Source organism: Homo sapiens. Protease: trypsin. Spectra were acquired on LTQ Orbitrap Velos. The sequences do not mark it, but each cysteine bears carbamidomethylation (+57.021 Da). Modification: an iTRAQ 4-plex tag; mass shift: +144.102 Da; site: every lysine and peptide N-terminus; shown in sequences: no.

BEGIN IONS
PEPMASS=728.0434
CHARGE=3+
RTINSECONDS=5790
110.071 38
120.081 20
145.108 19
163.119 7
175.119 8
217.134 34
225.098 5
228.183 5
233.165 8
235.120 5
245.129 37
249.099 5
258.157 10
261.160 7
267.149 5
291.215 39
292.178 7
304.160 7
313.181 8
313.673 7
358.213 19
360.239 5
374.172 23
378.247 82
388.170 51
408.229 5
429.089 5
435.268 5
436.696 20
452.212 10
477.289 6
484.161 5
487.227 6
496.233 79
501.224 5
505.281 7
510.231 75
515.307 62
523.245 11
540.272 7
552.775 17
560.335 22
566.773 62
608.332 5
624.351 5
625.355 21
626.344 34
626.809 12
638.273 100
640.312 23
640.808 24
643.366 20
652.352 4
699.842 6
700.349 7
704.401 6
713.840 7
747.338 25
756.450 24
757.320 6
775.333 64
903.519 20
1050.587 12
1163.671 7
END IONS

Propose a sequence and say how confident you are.
FCADHPFLFFIQHSK
P(correct): 99%

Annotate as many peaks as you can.
110.071: H immonium | 120.081: F immonium | 217.134: int PF-CO | 225.098: int HS | 233.165: int FL-CO | 235.120: int HP | 245.129: int PF | 258.157: y3++ | 261.160: int FL | 291.215: y1 | 292.178: b1 | 313.181: y4-H2O++ | 313.673: y4-NH3++ | 358.213: int PFL | 360.239: y2-H2O | 378.247: y2 | 388.170: b5++ | 408.229: int FLF | 436.696: b6++ | 452.212: b2 | 484.161: int CADH | 501.224: b7-H2O++ | 505.281: int PFLF | 510.231: b7++ | 515.307: y3 | 523.245: b3 | 566.773: b8++ | 625.355: y4-H2O | 626.344: y4-NH3 | 638.273: b4 | 640.312: b9++ | 640.808: b9++ isotope | 643.366: y4 | 652.352: int PFLFF | 704.401: y10++ | 713.840: b10++ | 747.338: a5 | 756.450: y5 | 757.320: b5-H2O | 775.333: b5 | 903.519: y6 | 1050.587: y7 | 1163.671: y8